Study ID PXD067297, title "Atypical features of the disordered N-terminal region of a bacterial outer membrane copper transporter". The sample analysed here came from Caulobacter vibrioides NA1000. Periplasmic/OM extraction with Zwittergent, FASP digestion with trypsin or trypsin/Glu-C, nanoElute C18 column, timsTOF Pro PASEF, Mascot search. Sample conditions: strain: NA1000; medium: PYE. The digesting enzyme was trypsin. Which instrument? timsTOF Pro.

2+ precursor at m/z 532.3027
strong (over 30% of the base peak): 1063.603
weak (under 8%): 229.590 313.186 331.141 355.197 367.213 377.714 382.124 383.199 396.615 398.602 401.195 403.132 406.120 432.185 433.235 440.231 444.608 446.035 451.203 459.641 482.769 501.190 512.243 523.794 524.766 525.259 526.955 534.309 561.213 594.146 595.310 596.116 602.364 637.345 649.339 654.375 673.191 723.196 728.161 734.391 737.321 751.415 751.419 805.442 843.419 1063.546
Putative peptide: VVNPPPERR - near certain, 99%
Modified residues: none; Formula: C46H78N16O13; Theoretical neutral mass: 1062.5934 Da; Mass error: -2.4 ppm; Bond coverage: 3 of 8; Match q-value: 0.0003; Protein match: 2-oxoglutarate-dependent ethylene/succinate-forming enzyme (CCNA_00200, A0A0H3C4P2); Species: Caulobacter vibrioides; Stretches of unproven order: P4-R9
Fragment matches:
- 751.42: y6
- 433.24: y7++
- 482.77: y8++
- 313.19: b3
- 637.35: y5-NH3
- 734.39: y6-NH3
- 523.79: precursor-NH3++
- 1063.60: precursor